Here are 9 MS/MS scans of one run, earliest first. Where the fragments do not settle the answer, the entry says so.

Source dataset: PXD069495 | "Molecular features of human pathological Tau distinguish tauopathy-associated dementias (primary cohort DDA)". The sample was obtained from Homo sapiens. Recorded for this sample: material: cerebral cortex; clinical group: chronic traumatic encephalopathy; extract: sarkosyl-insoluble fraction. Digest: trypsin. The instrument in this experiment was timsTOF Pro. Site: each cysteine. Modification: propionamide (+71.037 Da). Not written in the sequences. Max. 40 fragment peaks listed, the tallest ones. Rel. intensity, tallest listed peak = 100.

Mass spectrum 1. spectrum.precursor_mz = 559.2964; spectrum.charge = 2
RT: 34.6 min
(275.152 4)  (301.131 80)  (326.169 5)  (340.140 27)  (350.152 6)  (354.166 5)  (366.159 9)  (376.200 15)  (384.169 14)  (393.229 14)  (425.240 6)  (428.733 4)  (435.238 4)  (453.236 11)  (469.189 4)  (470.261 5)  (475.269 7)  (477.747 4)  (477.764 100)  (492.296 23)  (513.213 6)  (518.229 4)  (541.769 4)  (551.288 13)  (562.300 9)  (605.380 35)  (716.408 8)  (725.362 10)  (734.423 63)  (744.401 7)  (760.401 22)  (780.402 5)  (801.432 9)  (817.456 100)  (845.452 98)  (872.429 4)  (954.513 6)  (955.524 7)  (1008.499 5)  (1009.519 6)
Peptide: YHT[Dehydrated]EIVFAR
How sure: good
Precursor mass error: +5.9 ppm
Source protein: Sodium/potassium-transporting ATPase subunit alpha-1 (ATP1A1, P05023)
Residues: 684-692
Precursor neutral mass: 1116.578 Da
Order not shown by the fragments: A8-R9
Fragment matches:
301.131,b2+
366.159,b3-H2O+
376.200,y3-NH3+
384.169,b3+
393.229,y3+
425.240,int. T[Dehydrated]EIV
475.269,y4-NH3+
477.764,y8++
492.296,y4+
513.213,b4+
605.380,y5+
716.408,y6-H2O+
725.362,b6+
734.423,y6+
817.456,y7+
872.429,b7+
954.513,y8+
955.524,y8+ 13C

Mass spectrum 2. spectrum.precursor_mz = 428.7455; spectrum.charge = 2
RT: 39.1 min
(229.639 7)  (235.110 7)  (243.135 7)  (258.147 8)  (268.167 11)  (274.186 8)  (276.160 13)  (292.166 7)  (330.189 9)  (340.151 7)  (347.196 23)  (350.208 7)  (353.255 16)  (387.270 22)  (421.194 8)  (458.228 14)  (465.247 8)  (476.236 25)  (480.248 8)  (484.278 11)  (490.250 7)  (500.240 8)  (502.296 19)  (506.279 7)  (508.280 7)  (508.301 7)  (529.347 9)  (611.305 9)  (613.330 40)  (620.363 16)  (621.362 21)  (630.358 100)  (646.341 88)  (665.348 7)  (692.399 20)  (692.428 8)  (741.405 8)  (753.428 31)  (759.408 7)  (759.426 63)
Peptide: PLGLEAEK
How sure: firm
Precursor mass error: +7.3 ppm
Source protein: Cytosolic 10-formyltetrahydrofolate dehydrogenase (ALDH1L1, O75891)
Residues: 41-48
Precursor neutral mass: 855.476 Da
Cleavage: one end was not made by the enzyme
Order not shown by the fragments: E7-K8
Fragment matches:
258.147,y2-H2O+
268.167,b3+
276.160,y2+
347.196,y3+
458.228,y4-H2O+
476.236,y4+
646.341,y6+
741.405,y7-H2O+
759.426,y7+

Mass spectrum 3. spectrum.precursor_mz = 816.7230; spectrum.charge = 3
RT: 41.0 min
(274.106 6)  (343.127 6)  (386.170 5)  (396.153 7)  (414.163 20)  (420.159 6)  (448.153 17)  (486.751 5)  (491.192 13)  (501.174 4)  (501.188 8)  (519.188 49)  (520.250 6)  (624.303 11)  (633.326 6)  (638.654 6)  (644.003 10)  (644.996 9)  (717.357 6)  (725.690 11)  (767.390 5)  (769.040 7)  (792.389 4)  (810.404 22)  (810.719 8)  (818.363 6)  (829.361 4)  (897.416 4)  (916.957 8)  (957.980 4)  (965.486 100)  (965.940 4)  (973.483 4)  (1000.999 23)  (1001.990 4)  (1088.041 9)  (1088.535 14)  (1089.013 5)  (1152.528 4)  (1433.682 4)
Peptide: SGECAPNVSVSVSTSHTTISGGGSR
How sure: good
Precursor mass error: +5.1 ppm
Source protein: Keratin, type II cytoskeletal 1 (KRT1, P04264)
Residues: 494-518
Precursor neutral mass: 2447.147 Da
Cleavage: one end was not made by the enzyme
Order not shown by the fragments: S1-G2, N7-V8, S9-V10, S11-V12, S13-S15, H16-T18, S20-R25
Fragment matches:
274.106,b3+
420.159,a4+
448.153,b4+
486.751,y10++
491.192,a5+
501.174,b5-H2O+
519.188,b5+
520.250,y6+
624.303,y13++
633.326,y7+
717.357,y15++
725.690,y22+++
810.404,y17++
810.719,precursor-H2O+++
829.361,b8+
916.957,y19++
965.486,y20++
1000.999,y21++
1088.041,y22++
1088.535,y22++ 13C
1152.528,y23++
1433.682,y15+

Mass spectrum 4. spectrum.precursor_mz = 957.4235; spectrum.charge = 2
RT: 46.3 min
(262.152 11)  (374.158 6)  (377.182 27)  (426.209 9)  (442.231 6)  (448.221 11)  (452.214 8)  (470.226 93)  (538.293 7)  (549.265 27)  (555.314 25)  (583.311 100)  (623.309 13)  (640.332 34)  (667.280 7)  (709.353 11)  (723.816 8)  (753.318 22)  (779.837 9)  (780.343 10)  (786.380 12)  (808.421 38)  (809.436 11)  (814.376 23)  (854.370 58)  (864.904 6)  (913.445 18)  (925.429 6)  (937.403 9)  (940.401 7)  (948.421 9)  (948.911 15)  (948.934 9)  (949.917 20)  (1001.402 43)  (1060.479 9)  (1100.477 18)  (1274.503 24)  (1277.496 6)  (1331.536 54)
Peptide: [Formyl]-ITENIGCVMTGM[Oxidation]TADSR
How sure: speculative
Precursor neutral mass: 1912.832 Da
Fragment matches:
262.152,y2+
377.182,y3+
448.221,y4+
549.265,y5+
753.318,y7+
854.370,y8+
925.429,precursor-CH4SO++
948.421,precursor-H2O++
948.911,precursor-NH3++
1060.479,b9+

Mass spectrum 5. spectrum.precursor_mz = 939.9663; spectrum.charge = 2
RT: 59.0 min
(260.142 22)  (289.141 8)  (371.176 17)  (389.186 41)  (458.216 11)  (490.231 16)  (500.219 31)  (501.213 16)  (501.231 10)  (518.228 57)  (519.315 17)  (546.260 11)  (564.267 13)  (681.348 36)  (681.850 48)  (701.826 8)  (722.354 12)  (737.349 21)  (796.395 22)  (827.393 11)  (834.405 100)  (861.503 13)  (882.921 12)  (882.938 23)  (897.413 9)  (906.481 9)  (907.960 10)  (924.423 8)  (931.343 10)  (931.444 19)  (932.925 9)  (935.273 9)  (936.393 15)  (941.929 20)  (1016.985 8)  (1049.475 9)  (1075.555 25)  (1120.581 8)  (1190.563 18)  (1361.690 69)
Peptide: CLTEPGSGSDAASLLTSAK
How sure: good
Precursor mass error: +7.4 ppm
Source protein: Isobutyryl-CoA dehydrogenase, mitochondrial (ACAD8, Q9UKU7)
Residues: 159-177
Precursor neutral mass: 1877.918 Da
Cleavage: one end was not made by the enzyme
Order not shown by the fragments: C1-L2, P5-S7, G8-D10, A11-L14, L15-K19
Fragment matches:
260.142,a2+
371.176,b3-H2O+
389.186,b3+
490.231,a4+
500.219,b4-H2O+
518.228,b4+
519.315,y5+
681.348,y15++
681.850,y15++ 13C
796.395,y17++
861.503,y9+
931.444,precursor-NH3++
1120.581,y12+
1361.690,y15+

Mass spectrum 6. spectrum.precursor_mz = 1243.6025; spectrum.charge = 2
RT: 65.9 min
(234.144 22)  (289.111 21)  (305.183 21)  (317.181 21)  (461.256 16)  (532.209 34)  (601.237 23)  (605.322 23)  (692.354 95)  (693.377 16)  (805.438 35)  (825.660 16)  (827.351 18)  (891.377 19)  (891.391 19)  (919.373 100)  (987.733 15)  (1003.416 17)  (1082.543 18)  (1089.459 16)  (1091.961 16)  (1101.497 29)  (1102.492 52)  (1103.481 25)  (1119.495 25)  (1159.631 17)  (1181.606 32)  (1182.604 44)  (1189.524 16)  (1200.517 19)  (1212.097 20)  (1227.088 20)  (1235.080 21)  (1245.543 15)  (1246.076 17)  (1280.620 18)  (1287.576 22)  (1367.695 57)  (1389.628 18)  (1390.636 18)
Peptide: [Formyl]-MSGDLSSNVTVSVTSSTISSNVASK
How sure: speculative
Runners-up: MS[Formyl]GDLSSNVTVSVTSSTISSNVASK (speculative)
The doubt is over which residue is modified.
Precursor neutral mass: 2485.190 Da
Fragment matches (top candidate):
234.144,y2+
289.111,int. SSN
305.183,y3+
532.209,b5+
605.322,y6+
692.354,y7+
805.438,y8+
919.373,b9+
1119.495,b11+
1181.606,y12+
1182.604,y12+ 13C
1235.080,precursor-NH3++
1287.576,b13-H2O+
1367.695,y14+
1389.628,b14-NH3+
1390.636,b14-NH3+ 13C

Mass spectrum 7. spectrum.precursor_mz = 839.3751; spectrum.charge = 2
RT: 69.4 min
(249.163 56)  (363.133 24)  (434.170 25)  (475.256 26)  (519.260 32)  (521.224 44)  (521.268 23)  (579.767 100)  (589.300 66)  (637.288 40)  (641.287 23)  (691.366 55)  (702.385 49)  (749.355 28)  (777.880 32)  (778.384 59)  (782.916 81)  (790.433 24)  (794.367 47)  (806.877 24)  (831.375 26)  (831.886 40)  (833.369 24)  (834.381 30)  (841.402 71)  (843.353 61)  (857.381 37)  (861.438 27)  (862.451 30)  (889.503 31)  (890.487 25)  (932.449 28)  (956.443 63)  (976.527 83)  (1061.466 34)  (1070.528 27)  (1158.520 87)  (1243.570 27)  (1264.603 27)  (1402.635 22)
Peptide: M[Oxidation]QSACLLSDMESFK as its M+1 isotope
How sure: good
Source protein: Rab3 GTPase-activating protein catalytic subunit (RAB3GAP1, Q15042)
Residues: 674-687
Precursor neutral mass: 1676.736 Da (M+1 peak)
Order not shown by the fragments: M1-S3, C5-L6, S8-K14
Fragment matches:
363.133,b3+
434.170,b4+
834.381,b7+
843.353,y7+
956.443,y8+
1243.570,y10+

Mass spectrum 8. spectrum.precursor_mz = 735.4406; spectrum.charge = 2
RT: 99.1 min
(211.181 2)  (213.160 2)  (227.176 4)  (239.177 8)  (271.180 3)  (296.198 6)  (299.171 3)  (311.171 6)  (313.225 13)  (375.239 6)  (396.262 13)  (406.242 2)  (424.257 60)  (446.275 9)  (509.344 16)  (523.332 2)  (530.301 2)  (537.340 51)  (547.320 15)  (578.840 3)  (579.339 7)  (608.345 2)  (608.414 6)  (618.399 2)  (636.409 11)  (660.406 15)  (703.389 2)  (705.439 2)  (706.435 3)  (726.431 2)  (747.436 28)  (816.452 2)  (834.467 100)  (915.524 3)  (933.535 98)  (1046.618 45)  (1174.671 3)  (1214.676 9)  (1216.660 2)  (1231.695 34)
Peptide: LIS[Dehydrated]QIVSSITASLR
How sure: good
Precursor mass error: +3.6 ppm
Precursor neutral mass: 1468.867 Da
Order not shown by the fragments: S12-R14
Fragment matches:
213.160,int. IV
227.176,b2+
271.180,y2-NH3+
296.198,b3+
311.171,int. IS[Dehydrated]Q
375.239,y3+
396.262,a4+
406.242,b4-H2O+
424.257,b4+
446.275,y4+
509.344,a5+
530.301,y5-NH3+
537.340,b5+
547.320,y5+
578.840,y11-H2O++
579.339,y11-NH3++
608.414,a6+
618.399,b6-H2O+
636.409,b6+
660.406,y6+
705.439,b7-H2O+
726.431,precursor-H2O++
747.436,y7+
816.452,y8-H2O+
834.467,y8+
915.524,y9-H2O+
933.535,y9+
1046.618,y10+
1174.671,y11+

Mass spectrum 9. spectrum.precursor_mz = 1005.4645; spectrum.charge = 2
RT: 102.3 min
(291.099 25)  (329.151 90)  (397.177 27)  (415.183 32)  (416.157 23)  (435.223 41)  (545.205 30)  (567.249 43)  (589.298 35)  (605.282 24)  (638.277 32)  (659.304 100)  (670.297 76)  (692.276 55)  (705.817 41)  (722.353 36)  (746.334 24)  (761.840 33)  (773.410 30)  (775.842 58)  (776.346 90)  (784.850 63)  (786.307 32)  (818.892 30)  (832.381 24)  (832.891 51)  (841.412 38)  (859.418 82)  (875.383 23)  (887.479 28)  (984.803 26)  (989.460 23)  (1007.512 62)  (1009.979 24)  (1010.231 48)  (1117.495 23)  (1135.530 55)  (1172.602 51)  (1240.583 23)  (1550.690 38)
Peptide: TPDTPFSLFEGM[Oxidation]AGTIYF
How sure: good
Precursor mass error: +0.8 ppm
Source protein: Glutathione S-transferase LANCL1 (LANCL1, O43813)
Residues: 365-382
Precursor neutral mass: 2008.914 Da
Cleavage: one end was not made by the enzyme
Order not shown by the fragments: T1-T4, P5-F6, F9-E10, G11-I16, Y17-F18
Fragment matches:
329.151,y2+
415.183,b4+
435.223,int. GTIY
659.304,b6+
746.334,b7+
841.412,b8-H2O+
859.418,b8+
1135.530,b10+
1550.690,b15-H2O+